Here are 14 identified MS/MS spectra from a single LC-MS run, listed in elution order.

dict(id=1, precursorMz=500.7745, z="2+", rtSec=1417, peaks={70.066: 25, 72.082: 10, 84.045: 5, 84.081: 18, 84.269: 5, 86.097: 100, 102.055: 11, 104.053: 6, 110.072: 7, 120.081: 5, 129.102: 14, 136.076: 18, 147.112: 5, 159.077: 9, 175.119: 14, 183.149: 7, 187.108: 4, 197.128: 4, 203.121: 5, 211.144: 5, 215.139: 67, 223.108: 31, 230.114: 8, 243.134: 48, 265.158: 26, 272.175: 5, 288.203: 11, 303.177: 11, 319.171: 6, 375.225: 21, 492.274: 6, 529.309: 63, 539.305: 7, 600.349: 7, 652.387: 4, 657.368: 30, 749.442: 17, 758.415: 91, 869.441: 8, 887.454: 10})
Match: LETGAPLGSR [near certain, 99%]
Organism: Paracoccus denitrificans
Observed mass: 999.534 Da
Annotated peaks: 70.066: P immonium, 84.045: E-H2O immonium, 86.097: L/I immonium, 102.055: E immonium, 159.077: TG internal, 175.119: y1, 183.149: PL-CO internal, 211.144: PL internal, 215.139: a2, 230.114: TGA internal, 243.134: b2, 265.158: y5^2+, 319.171: y3, 529.309: y5, 600.349: y6, 657.368: y7, 758.415: y8, 869.441: y9-H2O, 887.454: y9

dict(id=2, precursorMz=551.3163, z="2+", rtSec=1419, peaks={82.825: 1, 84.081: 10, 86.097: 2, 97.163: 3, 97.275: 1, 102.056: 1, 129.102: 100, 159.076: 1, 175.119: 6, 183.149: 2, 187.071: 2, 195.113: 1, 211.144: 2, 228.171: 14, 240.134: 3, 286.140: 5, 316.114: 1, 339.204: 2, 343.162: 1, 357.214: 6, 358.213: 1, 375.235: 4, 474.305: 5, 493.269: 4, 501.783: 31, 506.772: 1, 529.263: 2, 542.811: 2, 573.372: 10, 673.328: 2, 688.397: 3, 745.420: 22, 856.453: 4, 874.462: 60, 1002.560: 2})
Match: VKEGDVVSIR [near certain, 99%]
Organism: Paracoccus denitrificans
Observed mass: 1100.618 Da
Annotated peaks: 84.081: K-NH3 immonium, 86.097: L/I immonium, 102.056: E immonium, 159.076: EG-CO internal, 175.119: y1, 187.071: EG internal, 211.144: b2-NH3, 228.171: b2, 339.204: b3-H2O, 357.214: b3, 358.213: y3-NH3, 375.235: y3, 474.305: y4, 493.269: y9-NH3^2+, 501.783: y9^2+, 529.263: b5, 573.372: y5, 688.397: y6, 745.420: y7, 856.453: y8-H2O, 874.462: y8, 1002.560: y9

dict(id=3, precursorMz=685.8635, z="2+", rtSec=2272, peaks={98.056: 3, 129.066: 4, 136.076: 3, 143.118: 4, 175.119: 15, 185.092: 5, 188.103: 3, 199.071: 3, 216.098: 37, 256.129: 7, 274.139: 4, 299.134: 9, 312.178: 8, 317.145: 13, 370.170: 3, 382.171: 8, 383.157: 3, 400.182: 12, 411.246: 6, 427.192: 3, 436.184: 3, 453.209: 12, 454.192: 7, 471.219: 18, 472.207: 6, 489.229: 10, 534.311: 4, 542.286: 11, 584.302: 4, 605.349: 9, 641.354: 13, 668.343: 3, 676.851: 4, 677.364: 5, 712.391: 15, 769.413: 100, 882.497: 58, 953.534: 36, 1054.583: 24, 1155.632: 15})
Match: TNTTAIGAVMVHR [near certain, 99%]
Organism: Paracoccus denitrificans
Observed mass: 1369.712 Da
Annotated peaks: 129.066: GA internal, 175.119: y1, 188.103: a2, 199.071: b2-NH3, 216.098: b2, 256.129: TTA-H2O internal, 274.139: TTA internal, 299.134: b3-H2O, 312.178: y2, 317.145: b3, 400.182: b4-H2O, 411.246: y3, 471.219: b5-H2O, 472.207: b5-NH3, 489.229: b5, 542.286: y4, 584.302: b6-H2O, 641.354: y5, 712.391: y6, 769.413: y7, 882.497: y8, 953.534: y9, 1054.583: y10, 1155.632: y11

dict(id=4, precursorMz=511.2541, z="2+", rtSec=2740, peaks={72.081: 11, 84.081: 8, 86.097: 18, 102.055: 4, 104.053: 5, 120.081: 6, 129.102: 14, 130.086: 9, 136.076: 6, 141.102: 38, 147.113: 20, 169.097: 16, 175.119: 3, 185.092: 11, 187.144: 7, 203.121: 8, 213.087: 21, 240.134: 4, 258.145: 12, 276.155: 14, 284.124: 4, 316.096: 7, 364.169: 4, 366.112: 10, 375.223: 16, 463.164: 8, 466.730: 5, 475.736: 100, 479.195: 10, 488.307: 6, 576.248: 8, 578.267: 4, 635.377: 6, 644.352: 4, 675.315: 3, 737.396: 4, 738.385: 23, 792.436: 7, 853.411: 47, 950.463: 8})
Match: APDCFIVEK [very likely, 90%]
Organism: Paracoccus denitrificans
Observed mass: 1020.494 Da
Annotated peaks: 72.081: V immonium, 84.081: K-NH3 immonium, 86.097: L/I immonium, 102.055: E immonium, 120.081: F immonium, 129.102: y1-H2O, 130.086: y1-NH3, 141.102: a2, 147.113: y1, 169.097: b2, 185.092: PD-CO internal, 213.087: PD internal, 258.145: y2-H2O, 276.155: y2, 284.124: b3, 316.096: PDC internal, 364.169: CFI internal, 366.112: DCF internal, 375.223: y3, 463.164: PDCF internal, 466.730: y8-H2O^2+, 475.736: y8^2+, 479.195: DCFI internal, 488.307: y4, 576.248: PDCFI internal, 635.377: y5, 675.315: PDCFIV internal, 738.385: y6, 853.411: y7, 950.463: y8

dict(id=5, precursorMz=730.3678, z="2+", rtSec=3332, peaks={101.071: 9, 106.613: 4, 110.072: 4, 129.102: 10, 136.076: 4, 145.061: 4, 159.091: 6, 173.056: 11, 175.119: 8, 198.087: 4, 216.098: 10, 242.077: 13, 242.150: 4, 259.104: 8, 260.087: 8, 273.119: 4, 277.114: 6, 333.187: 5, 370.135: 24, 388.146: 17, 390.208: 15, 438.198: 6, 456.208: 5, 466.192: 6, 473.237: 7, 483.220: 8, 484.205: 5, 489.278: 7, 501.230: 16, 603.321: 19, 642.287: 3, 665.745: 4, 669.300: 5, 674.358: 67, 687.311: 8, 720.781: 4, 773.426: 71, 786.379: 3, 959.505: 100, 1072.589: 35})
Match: DGSQLWVANVGGTR [near certain, 99%]
Organism: Paracoccus denitrificans
Observed mass: 1458.721 Da
Annotated peaks: 101.071: Q immonium, 145.061: a2, 159.091: W immonium, 173.056: b2, 175.119: y1, 198.087: SQ-H2O internal, 216.098: SQ internal, 242.077: b3-H2O, 242.150: QL internal, 260.087: b3, 273.119: GSQ internal, 333.187: y3, 370.135: b4-H2O, 388.146: b4, 390.208: y4, 473.237: a5, 483.220: b5-H2O, 484.205: b5-NH3, 489.278: y5, 501.230: b5, 603.321: y6, 669.300: b6-H2O, 674.358: y7, 687.311: b6, 773.426: y8, 786.379: b7, 959.505: y9, 1072.589: y10

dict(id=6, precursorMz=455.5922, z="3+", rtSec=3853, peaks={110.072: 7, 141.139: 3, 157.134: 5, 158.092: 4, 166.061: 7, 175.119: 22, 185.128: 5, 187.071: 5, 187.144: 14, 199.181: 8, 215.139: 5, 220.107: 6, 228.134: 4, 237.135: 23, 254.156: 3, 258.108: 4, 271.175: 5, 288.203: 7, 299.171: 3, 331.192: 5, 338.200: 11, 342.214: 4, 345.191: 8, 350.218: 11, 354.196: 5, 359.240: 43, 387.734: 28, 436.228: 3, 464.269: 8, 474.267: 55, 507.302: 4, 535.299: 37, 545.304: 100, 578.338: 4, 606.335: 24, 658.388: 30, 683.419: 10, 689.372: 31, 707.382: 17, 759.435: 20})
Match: VHLNAATLADALR [near certain, 99%]
Organism: Paracoccus denitrificans
Observed mass: 1363.755 Da
Annotated peaks: 110.072: H immonium, 157.134: LA-CO internal, 158.092: y1-NH3, 175.119: y1, 185.128: LA internal, 187.071: AD internal, 187.144: TL-CO internal, 215.139: TL internal, 228.134: LN internal, 237.135: b2, 258.108: ADA internal, 271.175: y2-NH3, 288.203: y2, 299.171: LNA internal, 342.214: y3-NH3, 345.191: b7-H2O^2+, 350.218: b3, 354.196: b7^2+, 359.240: y3, 436.228: HLNA internal, 474.267: y4, 507.302: a5, 535.299: b5, 545.304: y5, 578.338: a6, 606.335: b6, 658.388: y6, 689.372: b7-H2O, 707.382: b7, 759.435: y7

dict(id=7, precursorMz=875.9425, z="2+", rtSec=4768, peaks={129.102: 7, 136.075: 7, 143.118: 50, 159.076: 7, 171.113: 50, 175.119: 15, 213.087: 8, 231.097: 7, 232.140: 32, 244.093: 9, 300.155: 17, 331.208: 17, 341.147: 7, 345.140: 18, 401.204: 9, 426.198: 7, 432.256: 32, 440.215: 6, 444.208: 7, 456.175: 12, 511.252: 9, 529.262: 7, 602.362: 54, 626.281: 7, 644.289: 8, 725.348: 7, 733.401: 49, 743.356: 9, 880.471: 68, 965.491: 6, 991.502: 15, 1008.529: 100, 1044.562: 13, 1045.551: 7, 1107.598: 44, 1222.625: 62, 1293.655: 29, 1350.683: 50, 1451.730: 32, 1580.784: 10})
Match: GLETGADVQFMGLTVGR [near certain, 99%]
Organism: Paracoccus denitrificans
Observed mass: 1749.870 Da
Annotated peaks: 143.118: a2, 159.076: TG internal, 171.113: b2, 175.119: y1, 213.087: ET-H2O internal, 231.097: ET internal, 232.140: y2, 244.093: GAD internal, 300.155: b3, 331.208: y3, 345.140: TGAD internal, 401.204: b4, 432.256: y4, 440.215: b5-H2O, 511.252: b6-H2O, 529.262: b6, 602.362: y6, 626.281: b7-H2O, 644.289: b7, 725.348: b8-H2O, 733.401: y7, 743.356: b8, 880.471: y8, 991.502: y9-NH3, 1008.529: y9, 1107.598: y10, 1222.625: y11, 1293.655: y12, 1350.683: y13, 1451.730: y14, 1580.784: y15

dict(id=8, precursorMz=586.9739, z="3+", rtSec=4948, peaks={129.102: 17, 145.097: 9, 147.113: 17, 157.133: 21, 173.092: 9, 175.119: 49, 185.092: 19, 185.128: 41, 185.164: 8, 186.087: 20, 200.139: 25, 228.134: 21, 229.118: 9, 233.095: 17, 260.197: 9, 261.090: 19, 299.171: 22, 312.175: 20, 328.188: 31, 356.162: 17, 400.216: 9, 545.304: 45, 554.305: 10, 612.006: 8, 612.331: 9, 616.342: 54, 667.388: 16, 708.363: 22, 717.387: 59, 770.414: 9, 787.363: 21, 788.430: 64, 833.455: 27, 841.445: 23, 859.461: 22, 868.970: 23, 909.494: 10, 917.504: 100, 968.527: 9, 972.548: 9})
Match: EMLANIDLAATAEQLR [near certain, 99%]
Organism: Paracoccus denitrificans
Observed mass: 1757.900 Da
Annotated peaks: 145.097: AT-CO internal, 157.133: LA-CO internal, 173.092: AT internal, 175.119: y1, 185.128: LA internal, 186.087: AN internal, 200.139: NI-CO internal, 228.134: NI internal, 229.118: ID internal, 233.095: a2, 261.090: b2, 299.171: LAN internal, 356.162: b3-H2O, 545.304: y4, 616.342: y5, 717.387: y6, 770.414: y7-H2O, 787.363: b7, 788.430: y7, 841.445: y8-H2O, 859.461: y8, 972.548: y9

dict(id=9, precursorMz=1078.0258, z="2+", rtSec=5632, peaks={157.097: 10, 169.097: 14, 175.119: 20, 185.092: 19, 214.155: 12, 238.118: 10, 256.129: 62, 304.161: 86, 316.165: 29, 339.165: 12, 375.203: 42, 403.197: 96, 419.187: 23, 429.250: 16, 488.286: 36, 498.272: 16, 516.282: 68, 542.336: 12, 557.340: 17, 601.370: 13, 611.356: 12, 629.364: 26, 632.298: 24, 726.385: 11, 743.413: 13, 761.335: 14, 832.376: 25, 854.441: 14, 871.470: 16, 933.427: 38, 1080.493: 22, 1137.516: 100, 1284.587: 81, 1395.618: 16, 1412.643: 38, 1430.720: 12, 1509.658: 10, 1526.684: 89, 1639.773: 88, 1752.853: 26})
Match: SPAFILNQFGFTAENVDER [near certain, 99%]
Organism: Paracoccus denitrificans
Observed mass: 2154.037 Da
Annotated peaks: 157.097: a2, 169.097: PA internal, 175.119: y1, 185.092: b2, 238.118: b3-H2O, 256.129: b3, 304.161: y2, 316.165: PAF internal, 375.203: a4, 403.197: b4, 419.187: y3, 429.250: PAFI internal, 488.286: a5, 498.272: b5-H2O, 516.282: b5, 542.336: PAFIL internal, 601.370: a6, 611.356: b6-H2O, 629.364: b6, 632.298: y5, 726.385: b7-NH3, 743.413: b7, 761.335: y6, 832.376: y7, 854.441: b8-NH3, 871.470: b8, 933.427: y8, 1080.493: y9, 1137.516: y10, 1284.587: y11, 1395.618: y12-NH3, 1412.643: y12, 1509.658: y13-NH3, 1526.684: y13, 1639.773: y14, 1752.853: y15

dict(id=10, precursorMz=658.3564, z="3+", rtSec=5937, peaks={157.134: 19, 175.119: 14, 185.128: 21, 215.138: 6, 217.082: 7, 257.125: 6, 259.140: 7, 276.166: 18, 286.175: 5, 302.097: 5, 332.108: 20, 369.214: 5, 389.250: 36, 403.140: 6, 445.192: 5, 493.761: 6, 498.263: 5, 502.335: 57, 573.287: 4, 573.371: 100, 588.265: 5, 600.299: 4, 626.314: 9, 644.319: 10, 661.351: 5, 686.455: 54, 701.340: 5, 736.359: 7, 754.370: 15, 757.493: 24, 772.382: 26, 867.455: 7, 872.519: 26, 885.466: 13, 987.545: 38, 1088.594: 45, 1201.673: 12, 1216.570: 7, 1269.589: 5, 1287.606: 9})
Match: IATTEGAQITDDALALITR [near certain, 99%]
Organism: Paracoccus denitrificans
Observed mass: 1972.047 Da
Annotated peaks: 157.134: a2, 175.119: y1, 185.128: b2, 215.138: IT internal, 217.082: TD internal, 257.125: GAQ internal, 259.140: y2-NH3, 276.166: y2, 286.175: b3, 302.097: DDA internal, 332.108: TDD internal, 369.214: b4-H2O, 389.250: y3, 445.192: ITDD internal, 502.335: y4, 573.287: b6, 573.371: y5, 626.314: b7-H2O, 644.319: b7, 686.455: y6, 754.370: b8-H2O, 757.493: y7, 772.382: b8, 867.455: b9-H2O, 872.519: y8, 885.466: b9, 987.545: y9, 1088.594: y10, 1201.673: y11, 1216.570: b12, 1269.589: b13-H2O, 1287.606: b13

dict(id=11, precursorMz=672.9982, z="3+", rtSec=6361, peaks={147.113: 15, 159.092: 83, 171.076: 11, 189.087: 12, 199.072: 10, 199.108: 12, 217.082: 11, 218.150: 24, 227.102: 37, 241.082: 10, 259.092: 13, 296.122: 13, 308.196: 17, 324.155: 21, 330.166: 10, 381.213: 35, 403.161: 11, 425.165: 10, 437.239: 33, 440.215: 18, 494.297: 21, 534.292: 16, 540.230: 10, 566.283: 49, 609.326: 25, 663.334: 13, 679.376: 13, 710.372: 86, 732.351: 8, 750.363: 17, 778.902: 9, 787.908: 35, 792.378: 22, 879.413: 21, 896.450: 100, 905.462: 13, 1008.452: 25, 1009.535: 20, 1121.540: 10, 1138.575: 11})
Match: ESPEPPLEELWTDIYAK [near certain, 99%]
Organism: Paracoccus denitrificans
Observed mass: 2015.973 Da
Annotated peaks: 147.113: y1, 159.092: W immonium, 189.087: a2, 199.072: b2-H2O, 199.108: PE-CO internal, 217.082: b2, 218.150: y2, 227.102: PE internal, 241.082: EE-H2O internal, 259.092: EE internal, 296.122: b3-H2O, 308.196: PPL internal, 324.155: PEP internal, 330.166: TDI internal, 381.213: y3, 403.161: WTD internal, 425.165: b4-H2O, 437.239: EPPL internal, 440.215: y7-NH3^2+, 494.297: y4, 534.292: PEPPL internal, 540.230: b5, 566.283: PPLEE internal, 609.326: y5, 663.334: PEPPLE internal, 710.372: y6, 732.351: b7-H2O, 750.363: b7, 778.902: y13-H2O^2+, 787.908: y13^2+, 879.413: b8, 896.450: y7, 1008.452: b9, 1009.535: y8, 1121.540: b10, 1138.575: y9

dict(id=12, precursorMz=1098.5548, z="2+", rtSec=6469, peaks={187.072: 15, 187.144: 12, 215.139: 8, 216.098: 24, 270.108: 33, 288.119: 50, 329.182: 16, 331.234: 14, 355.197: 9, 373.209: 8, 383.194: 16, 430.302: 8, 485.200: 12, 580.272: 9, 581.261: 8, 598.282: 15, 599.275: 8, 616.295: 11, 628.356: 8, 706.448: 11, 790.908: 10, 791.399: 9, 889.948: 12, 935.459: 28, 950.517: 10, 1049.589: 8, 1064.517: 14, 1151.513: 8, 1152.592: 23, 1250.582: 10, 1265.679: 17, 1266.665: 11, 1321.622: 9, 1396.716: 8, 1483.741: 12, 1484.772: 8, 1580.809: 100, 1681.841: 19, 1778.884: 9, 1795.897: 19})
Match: GETINTPSMLCVEDYLVALK [very likely, 90%]
Organism: Paracoccus denitrificans
Observed mass: 2195.095 Da
Annotated peaks: 187.072: b2, 187.144: TI-CO internal, 215.139: TI internal, 216.098: NT internal, 270.108: b3-H2O, 288.119: b3, 329.182: TIN internal, 331.234: y3, 383.194: b4-H2O, 430.302: y4, 598.282: b6-H2O, 599.275: b6-NH3, 616.295: b6, 706.448: y6, 790.908: y14^2+, 889.948: y16-NH3^2+, 950.517: y8, 1049.589: y9, 1152.592: y10, 1265.679: y11, 1396.716: y12, 1483.741: y13, 1580.809: y14, 1681.841: y15, 1778.884: y16-NH3, 1795.897: y16

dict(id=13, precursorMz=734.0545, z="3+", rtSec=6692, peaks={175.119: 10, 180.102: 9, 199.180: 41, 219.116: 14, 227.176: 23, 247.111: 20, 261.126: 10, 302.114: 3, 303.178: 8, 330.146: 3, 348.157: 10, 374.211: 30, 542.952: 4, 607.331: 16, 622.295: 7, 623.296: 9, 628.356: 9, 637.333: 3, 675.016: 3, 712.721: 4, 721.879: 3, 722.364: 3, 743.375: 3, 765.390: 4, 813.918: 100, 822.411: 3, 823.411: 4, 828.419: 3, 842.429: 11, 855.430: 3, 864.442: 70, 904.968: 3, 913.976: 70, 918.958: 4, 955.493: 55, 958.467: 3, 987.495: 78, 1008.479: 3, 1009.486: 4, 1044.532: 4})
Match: IIM(+15.99)VTPSYMLSILDEFRR [near certain, 99%]
Organism: Paracoccus denitrificans
Observed mass: 2199.142 Da
Annotated peaks: 175.119: y1, 199.180: a2, 219.116: M(+15.99)V-CO internal, 227.176: b2, 247.111: M(+15.99)V internal, 261.126: IM(+15.99) internal, 330.146: M(+15.99)VT-H2O internal, 348.157: M(+15.99)VT internal, 374.211: b3, 607.331: y4, 712.721: p-CH4SO^3+, 721.879: y11^2+, 722.364: y5, 765.390: y12^2+, 813.918: y13^2+, 855.430: y14-H2O^2+, 864.442: y14^2+, 904.968: y15-H2O^2+, 913.976: y15^2+, 955.493: y16-CH4SO^2+, 987.495: y16^2+

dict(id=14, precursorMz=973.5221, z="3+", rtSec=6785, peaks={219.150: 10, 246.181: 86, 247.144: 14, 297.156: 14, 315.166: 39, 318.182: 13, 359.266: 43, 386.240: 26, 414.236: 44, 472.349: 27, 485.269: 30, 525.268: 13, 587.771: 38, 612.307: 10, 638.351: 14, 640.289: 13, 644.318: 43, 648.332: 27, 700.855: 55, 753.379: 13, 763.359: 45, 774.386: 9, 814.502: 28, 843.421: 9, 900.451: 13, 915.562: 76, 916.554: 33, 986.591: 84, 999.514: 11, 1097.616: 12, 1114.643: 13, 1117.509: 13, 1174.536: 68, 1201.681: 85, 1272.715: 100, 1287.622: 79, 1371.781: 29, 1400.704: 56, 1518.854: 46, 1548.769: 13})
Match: VASGVAYDPQEGLIFVASQATDNLLIVK [near certain, 99%]
Organism: Paracoccus denitrificans
Observed mass: 2917.544 Da
Annotated peaks: 219.150: FV-CO internal, 246.181: y2, 247.144: FV internal, 297.156: b4-H2O, 315.166: b4, 318.182: FVA internal, 359.266: y3, 386.240: a5, 414.236: b5, 472.349: y4, 485.269: b6, 525.268: PQEGL internal, 638.351: PQEGLI internal, 648.332: b7, 763.359: b8, 814.502: y7, 915.562: y8, 986.591: y9, 1097.616: y10-NH3, 1114.643: y10, 1117.509: b11, 1174.536: b12, 1201.681: y11, 1272.715: y12, 1287.622: b13, 1371.781: y13, 1400.704: b14, 1518.854: y14

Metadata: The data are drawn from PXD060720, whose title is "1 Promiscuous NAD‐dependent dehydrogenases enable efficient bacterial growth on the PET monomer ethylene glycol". The origin of the sample is Paracoccus denitrificans SD1. The study asks which enzymes let Paracoccus denitrificans grow on the PET monomer ethylene glycol. Label-free whole-cell proteomics compared cells grown on ethylene glycol with cells grown on glyoxylate, and also profiled laboratory-evolved strains grown on ethylene glycol. Proteolysis was carried out with trypsin. The measurements used Orbitrap Exploris 480 as the mass spectrometer and HCD for fragmentation.